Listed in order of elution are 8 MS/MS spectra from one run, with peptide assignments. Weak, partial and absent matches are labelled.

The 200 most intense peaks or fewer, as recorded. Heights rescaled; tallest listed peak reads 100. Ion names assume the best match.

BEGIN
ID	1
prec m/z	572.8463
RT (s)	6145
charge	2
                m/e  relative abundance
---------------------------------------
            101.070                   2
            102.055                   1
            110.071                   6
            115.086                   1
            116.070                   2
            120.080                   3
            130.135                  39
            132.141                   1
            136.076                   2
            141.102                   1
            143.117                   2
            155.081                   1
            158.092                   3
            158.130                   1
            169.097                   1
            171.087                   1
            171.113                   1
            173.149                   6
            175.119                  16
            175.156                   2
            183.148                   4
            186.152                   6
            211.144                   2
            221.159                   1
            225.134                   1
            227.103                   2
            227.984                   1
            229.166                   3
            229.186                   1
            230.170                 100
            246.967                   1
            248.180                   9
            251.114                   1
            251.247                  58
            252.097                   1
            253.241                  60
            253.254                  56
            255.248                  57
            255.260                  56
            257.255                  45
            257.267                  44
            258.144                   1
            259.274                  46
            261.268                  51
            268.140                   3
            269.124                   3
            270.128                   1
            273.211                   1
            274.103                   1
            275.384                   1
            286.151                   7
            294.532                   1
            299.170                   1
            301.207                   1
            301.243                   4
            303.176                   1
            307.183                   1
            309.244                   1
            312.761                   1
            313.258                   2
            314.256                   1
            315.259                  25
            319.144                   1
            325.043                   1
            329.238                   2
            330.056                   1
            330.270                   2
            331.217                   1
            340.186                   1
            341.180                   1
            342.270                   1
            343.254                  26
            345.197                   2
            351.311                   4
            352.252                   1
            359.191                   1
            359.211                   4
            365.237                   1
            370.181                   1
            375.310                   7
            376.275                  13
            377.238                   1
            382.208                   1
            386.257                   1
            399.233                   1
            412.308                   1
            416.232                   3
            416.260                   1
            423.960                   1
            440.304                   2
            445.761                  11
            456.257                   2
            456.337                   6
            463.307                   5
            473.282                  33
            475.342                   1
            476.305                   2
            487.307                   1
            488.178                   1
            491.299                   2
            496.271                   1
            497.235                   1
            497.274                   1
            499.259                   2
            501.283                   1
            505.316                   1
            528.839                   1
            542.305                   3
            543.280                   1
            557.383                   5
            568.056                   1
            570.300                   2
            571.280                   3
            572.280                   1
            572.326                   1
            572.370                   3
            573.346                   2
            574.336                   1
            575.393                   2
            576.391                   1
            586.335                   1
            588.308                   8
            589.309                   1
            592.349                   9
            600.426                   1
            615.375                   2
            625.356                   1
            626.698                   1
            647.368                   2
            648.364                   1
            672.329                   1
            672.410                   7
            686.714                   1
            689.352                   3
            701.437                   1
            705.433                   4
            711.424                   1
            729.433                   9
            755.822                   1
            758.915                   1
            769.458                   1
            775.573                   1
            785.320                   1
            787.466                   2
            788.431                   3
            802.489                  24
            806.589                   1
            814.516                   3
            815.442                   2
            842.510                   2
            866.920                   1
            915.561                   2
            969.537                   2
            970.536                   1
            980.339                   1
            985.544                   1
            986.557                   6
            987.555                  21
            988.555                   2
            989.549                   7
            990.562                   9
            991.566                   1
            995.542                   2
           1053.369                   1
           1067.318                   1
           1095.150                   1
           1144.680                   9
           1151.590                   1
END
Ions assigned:
- imm Q, 101.070
- reporter, 130.135
- y_1-NH3, 158.092
- y_1, 175.119
- tag ion, 230.170
- y_2-NH3, 286.151
- y_2, 303.176
- a_1, 315.259
- b_1, 343.254
- y_3-NH3, 399.233
- y_3, 416.260
- y_4-NH3, 456.257
- b_2, 456.337
- y_4, 473.282
- b_3, 557.383
- y_5, 588.308
- y_5 iso1, 589.309
- y_6-NH3, 672.329
- b_4, 672.410
- y_6, 689.352
- a_5, 701.437
- b_5-H2O, 711.424
- b_5, 729.433
- a_6, 814.516
- b_6, 842.510
- prec, 1144.680
Call: (tmt)-ILTN(deam)GLQR
Estimated confidence: firm
Explained intensity: 29%
Protein match: RAP domain-containing protein (MGAL_10B030518, A0A8B6FNI5)
Location: 172-179
Observed mass: 1143.678 Da

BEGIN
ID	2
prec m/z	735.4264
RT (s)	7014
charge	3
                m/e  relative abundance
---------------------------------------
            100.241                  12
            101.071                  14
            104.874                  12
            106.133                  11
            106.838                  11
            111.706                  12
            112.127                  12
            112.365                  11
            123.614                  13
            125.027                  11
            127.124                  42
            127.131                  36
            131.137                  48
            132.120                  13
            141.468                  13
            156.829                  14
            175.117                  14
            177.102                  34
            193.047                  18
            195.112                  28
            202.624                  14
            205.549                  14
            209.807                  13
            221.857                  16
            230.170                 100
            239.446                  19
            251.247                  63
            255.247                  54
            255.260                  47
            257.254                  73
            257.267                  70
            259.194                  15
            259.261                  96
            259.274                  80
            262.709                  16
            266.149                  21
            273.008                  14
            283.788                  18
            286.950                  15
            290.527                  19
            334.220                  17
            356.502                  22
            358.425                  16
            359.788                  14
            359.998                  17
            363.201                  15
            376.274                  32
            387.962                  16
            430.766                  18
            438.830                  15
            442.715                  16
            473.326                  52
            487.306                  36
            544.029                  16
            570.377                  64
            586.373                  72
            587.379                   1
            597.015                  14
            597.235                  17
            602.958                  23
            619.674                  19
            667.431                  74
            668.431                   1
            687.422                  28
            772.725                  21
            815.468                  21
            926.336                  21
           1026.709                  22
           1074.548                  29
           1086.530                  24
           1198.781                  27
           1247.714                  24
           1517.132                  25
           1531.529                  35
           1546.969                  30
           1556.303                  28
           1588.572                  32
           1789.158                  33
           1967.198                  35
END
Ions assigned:
- imm Q, 101.071
- reporter, 127.124
- reporter, 127.131
- reporter, 131.137
- tag ion, 230.170
- a_1, 259.194
- internal PPA, 266.149
- y_4^2, 334.220
- internal PPAP, 363.201
- y_1, 376.274
- y_2, 473.326
- b_3, 487.306
- y_3, 570.377
- b_4, 586.373
- b_4 iso1, 587.379
- y_4, 667.431
- y_4 iso1, 668.431
- b_5, 687.422
- b_9, 1074.548
Call: (tmt)-GSIVTQN(deam)GSVVPPAPPPK(tmt)
Estimated confidence: good
Explained intensity: 32%
Protein match: NAD(P) transhydrogenase, mitochondrial (MGAL_10B079845, A0A8B6HSX3)
Location: 408-425
Observed mass: 2203.257 Da

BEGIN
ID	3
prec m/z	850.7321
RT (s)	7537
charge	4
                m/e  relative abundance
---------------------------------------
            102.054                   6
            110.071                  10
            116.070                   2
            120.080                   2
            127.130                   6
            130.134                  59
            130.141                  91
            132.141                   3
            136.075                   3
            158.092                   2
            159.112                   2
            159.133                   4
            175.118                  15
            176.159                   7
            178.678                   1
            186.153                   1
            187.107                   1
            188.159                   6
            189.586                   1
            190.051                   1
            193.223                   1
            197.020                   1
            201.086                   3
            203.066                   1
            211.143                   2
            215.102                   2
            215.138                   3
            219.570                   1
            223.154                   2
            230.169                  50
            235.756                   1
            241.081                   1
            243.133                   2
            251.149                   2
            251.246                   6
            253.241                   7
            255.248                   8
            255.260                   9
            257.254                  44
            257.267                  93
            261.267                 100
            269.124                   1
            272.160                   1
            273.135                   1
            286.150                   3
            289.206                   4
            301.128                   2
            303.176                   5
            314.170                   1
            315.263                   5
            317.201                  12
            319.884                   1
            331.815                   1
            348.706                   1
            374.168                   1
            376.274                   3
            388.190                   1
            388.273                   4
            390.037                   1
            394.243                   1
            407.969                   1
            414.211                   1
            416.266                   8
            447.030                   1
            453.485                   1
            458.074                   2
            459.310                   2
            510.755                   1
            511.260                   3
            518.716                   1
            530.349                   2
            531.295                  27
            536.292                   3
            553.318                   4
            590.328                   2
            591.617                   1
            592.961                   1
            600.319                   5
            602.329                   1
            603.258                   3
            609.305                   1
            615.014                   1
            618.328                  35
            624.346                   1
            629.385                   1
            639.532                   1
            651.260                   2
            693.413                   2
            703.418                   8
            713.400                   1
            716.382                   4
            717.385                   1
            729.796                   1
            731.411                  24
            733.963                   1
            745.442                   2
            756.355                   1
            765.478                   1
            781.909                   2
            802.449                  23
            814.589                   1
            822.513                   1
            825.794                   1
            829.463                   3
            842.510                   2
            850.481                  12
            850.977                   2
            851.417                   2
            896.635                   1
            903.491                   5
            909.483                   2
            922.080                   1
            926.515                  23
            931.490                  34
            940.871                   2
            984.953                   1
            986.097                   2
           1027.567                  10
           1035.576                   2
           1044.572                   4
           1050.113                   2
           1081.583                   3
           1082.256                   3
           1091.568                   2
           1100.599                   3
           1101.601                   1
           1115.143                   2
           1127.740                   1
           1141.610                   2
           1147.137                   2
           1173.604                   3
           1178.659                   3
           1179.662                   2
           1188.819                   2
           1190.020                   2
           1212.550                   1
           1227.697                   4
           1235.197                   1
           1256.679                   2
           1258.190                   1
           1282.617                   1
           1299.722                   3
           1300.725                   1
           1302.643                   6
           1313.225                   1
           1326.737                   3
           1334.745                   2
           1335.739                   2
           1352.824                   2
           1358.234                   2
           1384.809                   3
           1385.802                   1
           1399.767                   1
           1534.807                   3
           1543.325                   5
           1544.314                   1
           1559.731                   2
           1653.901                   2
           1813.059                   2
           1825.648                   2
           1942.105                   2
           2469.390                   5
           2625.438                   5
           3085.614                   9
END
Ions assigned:
- imm E, 102.054
- imm H, 110.071
- reporter, 127.130
- reporter, 130.134
- reporter, 130.141
- imm Y, 136.075
- y_1-NH3, 158.092
- y_1, 175.118
- tag ion, 230.169
- internal SLA, 272.160
- y_2-NH3, 286.150
- a_1, 289.206
- y_2, 303.176
- internal LAE, 314.170
- b_1, 317.201
- a_2, 388.273
- internal LYH, 414.211
- b_2, 416.266
- internal PLYH, 511.260
- b_3, 531.295
- y_4-NH3, 536.292
- y_4, 553.318
- a_4, 590.328
- b_4-H2O, 600.319
- b_4, 618.328
- internal PLYHI, 624.346
- a_5, 703.418
- b_5-H2O, 713.400
- y_5, 716.382
- y_5 iso1, 717.385
- b_5, 731.411
- b_6, 802.449
- internal K(tmt)VK(tmt), 814.589
- y_6, 829.463
- a_7, 903.491
- y_7-NH3, 909.483
- y_7, 926.515
- b_7, 931.490
- y_8, 1027.567
- b_8, 1044.572
- b_9, 1173.604
- y_15^2, 1178.659
- y_16^2, 1235.197
- y_17^2, 1299.722
- b_10, 1302.643
- y_18-NH3^2, 1326.737
- y_9, 1384.809
- y_9 iso1, 1385.802
- y_16, 2469.390
Call: (tmt)-SVDSLAEIEEQEK(tmt)VK(tmt)TPLYHIQR
Estimated confidence: fair
Observed mass: 3398.899 Da

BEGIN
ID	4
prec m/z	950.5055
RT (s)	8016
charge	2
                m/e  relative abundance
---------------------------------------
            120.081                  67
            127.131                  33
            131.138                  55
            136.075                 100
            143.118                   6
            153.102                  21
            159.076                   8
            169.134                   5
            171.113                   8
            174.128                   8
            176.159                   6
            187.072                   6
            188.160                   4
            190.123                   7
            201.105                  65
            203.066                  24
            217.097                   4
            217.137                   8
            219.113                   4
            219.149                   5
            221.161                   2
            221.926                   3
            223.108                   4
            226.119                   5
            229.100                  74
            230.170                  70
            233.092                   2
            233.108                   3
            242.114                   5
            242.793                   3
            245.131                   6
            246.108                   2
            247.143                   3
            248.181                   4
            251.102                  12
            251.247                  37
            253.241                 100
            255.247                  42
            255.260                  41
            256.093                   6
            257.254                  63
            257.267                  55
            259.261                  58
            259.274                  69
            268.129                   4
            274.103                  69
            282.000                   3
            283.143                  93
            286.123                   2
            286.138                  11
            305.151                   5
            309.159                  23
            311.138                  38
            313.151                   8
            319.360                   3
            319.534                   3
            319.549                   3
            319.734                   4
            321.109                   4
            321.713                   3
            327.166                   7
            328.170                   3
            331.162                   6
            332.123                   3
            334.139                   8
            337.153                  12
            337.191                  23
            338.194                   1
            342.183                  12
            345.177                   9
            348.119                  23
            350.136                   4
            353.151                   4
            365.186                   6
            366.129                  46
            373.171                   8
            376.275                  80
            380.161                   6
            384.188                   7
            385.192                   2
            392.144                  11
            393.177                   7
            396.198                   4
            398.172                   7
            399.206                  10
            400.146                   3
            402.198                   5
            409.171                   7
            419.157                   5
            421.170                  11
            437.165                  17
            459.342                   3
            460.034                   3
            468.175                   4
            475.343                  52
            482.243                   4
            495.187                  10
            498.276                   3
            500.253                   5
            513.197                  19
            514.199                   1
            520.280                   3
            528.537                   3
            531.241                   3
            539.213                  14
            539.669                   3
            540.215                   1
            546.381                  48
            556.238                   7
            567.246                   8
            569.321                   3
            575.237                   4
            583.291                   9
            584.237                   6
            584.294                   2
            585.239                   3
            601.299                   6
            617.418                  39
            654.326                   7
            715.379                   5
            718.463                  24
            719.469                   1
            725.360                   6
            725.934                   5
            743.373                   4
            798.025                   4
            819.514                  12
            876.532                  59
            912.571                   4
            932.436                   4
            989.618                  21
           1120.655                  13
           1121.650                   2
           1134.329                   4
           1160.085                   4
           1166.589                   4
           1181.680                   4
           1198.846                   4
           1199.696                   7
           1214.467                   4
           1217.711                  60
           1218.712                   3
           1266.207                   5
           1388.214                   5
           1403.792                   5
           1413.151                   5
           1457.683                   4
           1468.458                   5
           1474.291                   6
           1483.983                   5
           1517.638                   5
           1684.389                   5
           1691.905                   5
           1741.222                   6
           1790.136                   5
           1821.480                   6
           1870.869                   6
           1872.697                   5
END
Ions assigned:
- imm F, 120.081
- reporter, 127.131
- reporter, 131.138
- imm Y, 136.075
- tag ion, 230.170
- internal SDA-H2O, 256.093
- internal SDA, 274.103
- a_2, 283.143
- internal DAV, 286.138
- b_2, 311.138
- internal VPM, 328.170
- internal GTTA, 331.162
- internal PMI, 342.183
- internal TTAA, 345.177
- internal YSD-H2O, 348.119
- internal YSD, 366.129
- internal SDAV, 373.171
- y_1, 376.275
- b_3-H2O, 380.161
- b_3, 398.172
- internal AVPM, 399.206
- internal YSDA, 437.165
- y_2, 475.343
- b_4-H2O, 495.187
- internal PMIGT, 500.253
- b_4, 513.197
- b_4 iso1, 514.199
- y_3, 546.381
- a_5, 556.238
- b_5, 584.237
- b_5 iso1, 585.239
- internal PMIGTT, 601.299
- y_4, 617.418
- y_5, 718.463
- y_5 iso1, 719.469
- y_6, 819.514
- y_7, 876.532
- y_8, 989.618
- y_9, 1120.655
- y_9 iso1, 1121.650
- y_10-H2O, 1199.696
- y_10, 1217.711
- y_10 iso1, 1218.712
Call: FYSDAVPMIGTTAAVK(tmt)
Estimated confidence: firm
Explained intensity: 49%
Protein match: Vitellogenin domain-containing protein (MGAL_10B068583, A0A8B6DJL7)
Location: 248-263
Observed mass: 1898.996 Da

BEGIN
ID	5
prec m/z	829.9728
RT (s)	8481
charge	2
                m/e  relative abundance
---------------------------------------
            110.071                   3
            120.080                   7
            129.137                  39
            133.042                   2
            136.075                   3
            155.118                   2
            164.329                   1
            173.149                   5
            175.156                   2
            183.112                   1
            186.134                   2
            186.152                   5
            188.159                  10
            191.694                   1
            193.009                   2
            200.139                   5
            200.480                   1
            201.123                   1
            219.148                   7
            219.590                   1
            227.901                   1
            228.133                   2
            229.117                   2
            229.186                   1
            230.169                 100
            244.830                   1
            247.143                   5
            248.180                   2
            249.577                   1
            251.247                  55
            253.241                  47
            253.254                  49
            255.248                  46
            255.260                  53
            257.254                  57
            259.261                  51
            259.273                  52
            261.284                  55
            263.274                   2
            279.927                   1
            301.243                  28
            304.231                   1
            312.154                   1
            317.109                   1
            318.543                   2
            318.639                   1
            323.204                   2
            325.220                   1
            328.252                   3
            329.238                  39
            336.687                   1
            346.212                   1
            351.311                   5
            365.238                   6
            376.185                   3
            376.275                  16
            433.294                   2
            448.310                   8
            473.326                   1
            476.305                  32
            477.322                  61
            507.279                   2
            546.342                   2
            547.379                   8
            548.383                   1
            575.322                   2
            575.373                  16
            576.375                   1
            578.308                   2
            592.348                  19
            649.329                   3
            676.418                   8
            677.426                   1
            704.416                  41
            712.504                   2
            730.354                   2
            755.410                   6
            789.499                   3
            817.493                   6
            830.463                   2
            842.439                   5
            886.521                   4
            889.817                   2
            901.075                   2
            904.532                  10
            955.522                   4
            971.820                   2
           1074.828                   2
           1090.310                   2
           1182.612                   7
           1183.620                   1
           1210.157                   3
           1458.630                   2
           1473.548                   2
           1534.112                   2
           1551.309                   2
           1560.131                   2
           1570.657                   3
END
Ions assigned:
- imm F, 120.080
- reporter, 129.137
- imm Y, 136.075
- tag ion, 230.169
- a_1, 301.243
- b_1, 329.238
- internal FVE, 376.185
- y_1, 376.275
- a_2, 448.310
- b_2, 476.305
- y_2, 477.322
- a_3, 547.379
- a_3 iso1, 548.383
- y_3-NH3, 575.322
- b_3, 575.373
- b_3 iso1, 576.375
- y_3, 592.348
- a_4, 676.418
- a_4 iso1, 677.426
- b_4, 704.416
- y_4, 755.410
- a_5, 789.499
- b_5, 817.493
- y_5, 842.439
- b_6-H2O, 886.521
- b_6, 904.532
- y_6, 955.522
- b_8, 1182.612
- b_8 iso1, 1183.620
Call: (tmt)-VFVELSYN(deam)TK(tmt)
Estimated confidence: firm
Explained intensity: 44%
Observed mass: 1657.931 Da

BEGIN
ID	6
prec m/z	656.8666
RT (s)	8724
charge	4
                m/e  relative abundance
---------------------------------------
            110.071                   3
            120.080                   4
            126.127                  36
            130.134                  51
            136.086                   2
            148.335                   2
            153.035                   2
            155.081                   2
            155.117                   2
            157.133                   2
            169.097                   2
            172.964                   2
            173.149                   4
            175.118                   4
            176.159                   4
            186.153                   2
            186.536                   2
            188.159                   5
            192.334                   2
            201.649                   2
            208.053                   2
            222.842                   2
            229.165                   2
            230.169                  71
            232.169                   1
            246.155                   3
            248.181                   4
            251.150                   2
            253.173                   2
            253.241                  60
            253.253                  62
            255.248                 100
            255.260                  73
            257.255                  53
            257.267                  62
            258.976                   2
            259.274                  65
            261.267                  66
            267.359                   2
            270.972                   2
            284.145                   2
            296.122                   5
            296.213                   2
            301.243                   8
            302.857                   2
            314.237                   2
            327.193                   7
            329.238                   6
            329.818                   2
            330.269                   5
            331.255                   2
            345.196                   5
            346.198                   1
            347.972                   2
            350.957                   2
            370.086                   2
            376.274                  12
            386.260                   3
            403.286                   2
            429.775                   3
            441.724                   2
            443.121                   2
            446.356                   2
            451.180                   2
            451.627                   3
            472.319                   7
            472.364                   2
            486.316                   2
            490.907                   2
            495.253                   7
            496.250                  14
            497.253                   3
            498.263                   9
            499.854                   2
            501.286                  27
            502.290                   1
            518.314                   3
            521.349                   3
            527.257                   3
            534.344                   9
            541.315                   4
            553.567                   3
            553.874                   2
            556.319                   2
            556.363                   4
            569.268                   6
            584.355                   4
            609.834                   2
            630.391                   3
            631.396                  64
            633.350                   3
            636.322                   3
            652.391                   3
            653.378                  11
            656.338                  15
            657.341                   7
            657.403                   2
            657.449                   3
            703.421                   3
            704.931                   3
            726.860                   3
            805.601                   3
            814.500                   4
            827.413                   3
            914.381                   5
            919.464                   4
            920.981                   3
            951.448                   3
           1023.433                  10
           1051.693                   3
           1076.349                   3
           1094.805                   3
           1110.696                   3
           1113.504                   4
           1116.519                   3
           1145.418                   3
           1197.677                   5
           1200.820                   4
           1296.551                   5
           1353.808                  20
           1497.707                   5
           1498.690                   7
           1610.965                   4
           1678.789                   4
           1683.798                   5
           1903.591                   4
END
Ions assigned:
- imm F, 120.080
- reporter, 126.127
- reporter, 130.134
- tag ion, 230.169
- a_1, 301.243
- b_1, 329.238
- y_1, 376.274
- b_2, 386.260
- b_4^2, 429.775
- y_6^2, 441.724
- b_5^2, 486.316
- b_3, 501.286
- b_3 iso1, 502.290
- y_3, 534.344
- y_4, 631.396
- y_9^2, 636.322
- y_13^2, 827.413
- b_9, 1353.808
Call: (tmt)-VGDK(tmt)LPAVDLFENDPGTK(tmt), carrying a sodium ion in place of a proton (+21.982 Da) at an undetermined site
Estimated confidence: good
Protein match: Peroxiredoxin-5 (MGAL_10B088510, A0A8B6GKK6)
Location: 36-53
Observed mass: 2623.437 Da

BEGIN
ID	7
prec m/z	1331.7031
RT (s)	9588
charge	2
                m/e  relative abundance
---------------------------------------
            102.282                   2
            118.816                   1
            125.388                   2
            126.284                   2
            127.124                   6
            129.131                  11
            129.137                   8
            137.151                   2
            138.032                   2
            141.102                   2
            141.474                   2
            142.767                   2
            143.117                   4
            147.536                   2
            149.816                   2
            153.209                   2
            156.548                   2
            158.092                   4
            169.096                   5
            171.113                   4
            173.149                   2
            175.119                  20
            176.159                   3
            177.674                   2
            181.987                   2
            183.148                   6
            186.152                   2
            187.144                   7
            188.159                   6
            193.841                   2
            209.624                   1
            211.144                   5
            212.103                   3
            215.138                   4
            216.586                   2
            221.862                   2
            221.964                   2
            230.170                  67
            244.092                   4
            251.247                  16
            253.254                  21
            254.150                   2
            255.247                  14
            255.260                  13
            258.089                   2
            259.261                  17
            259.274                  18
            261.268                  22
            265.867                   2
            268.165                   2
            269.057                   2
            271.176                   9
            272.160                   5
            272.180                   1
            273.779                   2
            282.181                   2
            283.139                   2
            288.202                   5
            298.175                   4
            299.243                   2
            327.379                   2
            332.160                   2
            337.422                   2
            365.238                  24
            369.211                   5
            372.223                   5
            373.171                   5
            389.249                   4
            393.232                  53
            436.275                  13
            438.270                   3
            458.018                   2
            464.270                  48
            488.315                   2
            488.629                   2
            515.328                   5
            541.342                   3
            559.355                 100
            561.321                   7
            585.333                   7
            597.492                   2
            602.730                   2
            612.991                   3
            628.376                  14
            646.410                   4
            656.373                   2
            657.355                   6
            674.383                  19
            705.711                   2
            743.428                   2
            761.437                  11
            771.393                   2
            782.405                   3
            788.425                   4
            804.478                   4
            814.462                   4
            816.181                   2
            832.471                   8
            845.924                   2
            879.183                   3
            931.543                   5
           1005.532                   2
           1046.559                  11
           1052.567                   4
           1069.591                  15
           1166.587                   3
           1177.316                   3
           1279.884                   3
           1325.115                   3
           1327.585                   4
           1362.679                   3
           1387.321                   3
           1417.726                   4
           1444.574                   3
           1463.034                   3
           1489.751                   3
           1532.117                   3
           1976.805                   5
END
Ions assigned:
- reporter, 127.124
- reporter, 129.131
- reporter, 129.137
- internal AP-CO, 141.102
- internal AV-CO, 143.117
- y_1-NH3, 158.092
- internal AP, 169.096
- internal AV, 171.113
- y_1, 175.119
- internal PI-CO, 183.148
- internal TL-CO, 187.144
- internal PI, 211.144
- internal NP, 212.103
- internal TL, 215.138
- tag ion, 230.170
- internal DQ, 244.092
- internal ISA-H2O, 254.150
- y_2-NH3, 271.176
- internal ISA, 272.160
- y_2-NH3 iso1, 272.180
- internal API, 282.181
- internal NPA, 283.139
- y_2, 288.202
- internal PIS, 298.175
- a_1, 365.238
- internal APIS, 369.211
- y_3-NH3, 372.223
- internal SAVD, 373.171
- y_3, 389.249
- b_1, 393.232
- a_2, 436.275
- b_2, 464.270
- y_4, 488.315
- y_5-H2O, 541.342
- y_5, 559.355
- b_3, 561.321
- y_6-H2O, 656.373
- y_6-NH3, 657.355
- y_6, 674.383
- b_5-H2O, 743.428
- b_5, 761.437
- y_7-NH3, 771.393
- y_7, 788.425
- a_6, 804.478
- b_6-H2O, 814.462
- b_6, 832.471
- b_7, 931.543
- y_10-NH3, 1052.567
- y_10, 1069.591
Call: (tmt)-YAPISAVDQASFNPALNN(deam)AVTLR
Estimated confidence: firm
Explained intensity: 65%
Protein match: Hemicentin (MGAL_10B047027, A0A8B6FU41)
Location: 2531-2553
Observed mass: 2661.392 Da

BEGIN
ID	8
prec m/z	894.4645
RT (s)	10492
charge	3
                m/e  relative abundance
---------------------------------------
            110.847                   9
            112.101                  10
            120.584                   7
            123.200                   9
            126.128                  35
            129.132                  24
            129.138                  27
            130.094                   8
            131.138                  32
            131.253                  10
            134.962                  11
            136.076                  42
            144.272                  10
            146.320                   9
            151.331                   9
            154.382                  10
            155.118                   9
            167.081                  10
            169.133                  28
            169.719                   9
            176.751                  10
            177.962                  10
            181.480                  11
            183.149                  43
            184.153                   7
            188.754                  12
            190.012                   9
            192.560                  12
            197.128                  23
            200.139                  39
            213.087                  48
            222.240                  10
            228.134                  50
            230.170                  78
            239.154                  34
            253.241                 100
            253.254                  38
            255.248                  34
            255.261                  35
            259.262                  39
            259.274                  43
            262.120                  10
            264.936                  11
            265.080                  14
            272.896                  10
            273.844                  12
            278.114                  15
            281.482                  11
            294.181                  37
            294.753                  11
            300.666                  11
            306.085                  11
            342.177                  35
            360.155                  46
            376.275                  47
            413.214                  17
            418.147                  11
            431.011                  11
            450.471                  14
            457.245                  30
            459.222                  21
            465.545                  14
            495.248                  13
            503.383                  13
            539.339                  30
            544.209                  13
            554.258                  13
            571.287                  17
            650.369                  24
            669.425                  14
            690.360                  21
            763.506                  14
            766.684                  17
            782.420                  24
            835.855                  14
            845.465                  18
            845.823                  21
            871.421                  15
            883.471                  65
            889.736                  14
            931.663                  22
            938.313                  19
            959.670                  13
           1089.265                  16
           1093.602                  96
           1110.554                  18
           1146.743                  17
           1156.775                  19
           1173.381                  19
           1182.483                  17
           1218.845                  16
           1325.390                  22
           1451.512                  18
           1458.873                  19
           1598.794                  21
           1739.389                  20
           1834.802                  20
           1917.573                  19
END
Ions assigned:
- reporter, 126.128
- reporter, 129.132
- reporter, 129.138
- reporter, 131.138
- imm Y, 136.076
- a_2, 200.139
- b_2, 228.134
- tag ion, 230.170
- internal VPP, 294.181
- b_3, 342.177
- internal PDF, 360.155
- y_1, 376.275
- b_4, 413.214
- internal PPVY, 457.245
- internal PDFV, 459.222
- y_2, 539.339
- internal PPVYN, 571.287
- y_3-NH3, 650.369
- y_4, 782.420
- b_8, 871.421
- y_5, 883.471
- y_7, 1093.602
Call: NLNAPDFVPPVYNFPITDQYK(tmt)
Estimated confidence: good
Explained intensity: 38%
Observed mass: 2680.372 Da

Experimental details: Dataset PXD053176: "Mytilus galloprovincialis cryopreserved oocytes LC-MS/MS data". Sample source (organism): Mytilus galloprovincialis. Recorded for this sample: material: oocytes; multiplexed conditions: seawater control, DMSO 1.5 M, ethylene glycol 1.5 M, each cryoprotectant with flash freezing or monitored slow freezing; fraction: 5. Peptides were generated by digestion with trypsin. The spectra were recorded on LTQ Orbitrap Elite.